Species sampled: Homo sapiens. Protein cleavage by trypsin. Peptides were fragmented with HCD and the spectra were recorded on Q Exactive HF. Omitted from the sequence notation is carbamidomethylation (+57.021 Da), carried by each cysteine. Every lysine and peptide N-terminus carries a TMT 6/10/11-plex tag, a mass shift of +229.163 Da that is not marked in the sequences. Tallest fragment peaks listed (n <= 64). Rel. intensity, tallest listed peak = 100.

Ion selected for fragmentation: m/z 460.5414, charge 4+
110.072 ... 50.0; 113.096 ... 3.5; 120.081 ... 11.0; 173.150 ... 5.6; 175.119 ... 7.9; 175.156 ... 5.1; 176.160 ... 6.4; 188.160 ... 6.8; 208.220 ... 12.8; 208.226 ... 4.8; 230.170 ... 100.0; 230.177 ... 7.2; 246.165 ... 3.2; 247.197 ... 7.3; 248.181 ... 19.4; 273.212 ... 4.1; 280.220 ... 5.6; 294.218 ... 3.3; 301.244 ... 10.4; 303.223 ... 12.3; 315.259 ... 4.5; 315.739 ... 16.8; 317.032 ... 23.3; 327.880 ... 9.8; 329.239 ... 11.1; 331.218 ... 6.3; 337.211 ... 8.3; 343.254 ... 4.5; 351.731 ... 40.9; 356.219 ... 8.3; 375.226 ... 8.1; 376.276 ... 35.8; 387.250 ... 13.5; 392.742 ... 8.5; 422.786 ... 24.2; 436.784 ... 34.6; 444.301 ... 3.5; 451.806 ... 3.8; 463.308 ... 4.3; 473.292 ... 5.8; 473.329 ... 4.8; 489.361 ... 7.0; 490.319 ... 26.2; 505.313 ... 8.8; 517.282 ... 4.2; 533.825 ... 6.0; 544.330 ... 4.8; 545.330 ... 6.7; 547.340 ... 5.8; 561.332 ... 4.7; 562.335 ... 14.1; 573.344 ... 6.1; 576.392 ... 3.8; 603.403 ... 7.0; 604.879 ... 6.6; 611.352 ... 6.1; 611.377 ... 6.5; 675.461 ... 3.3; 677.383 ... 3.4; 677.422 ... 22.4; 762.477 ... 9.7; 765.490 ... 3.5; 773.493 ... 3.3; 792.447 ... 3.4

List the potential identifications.
KEGVHGGLINK [99%]

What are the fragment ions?
  230.170 tag ion
  110.072 immonium H
  376.276 y1
  436.784 b4 2+
  490.319 y2
  562.335 b7 2+
  387.250 b3 2+
  505.313 b5 2+
  356.219 b6 3+
  337.211 b5 3+
  375.226 b7 3+
  603.403 y3
  533.825 b6 2+
  473.292 y2-NH3
  773.493 b3
  294.218 b1 2+

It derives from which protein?
Profilin-1 (PFN1, P07737), residues 116 to 126.

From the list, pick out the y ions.
y1, y2 and y3.

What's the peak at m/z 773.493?
At m/z 773.493 the ion is b3, which denotes the first 3 residues (KEG), charge 1+.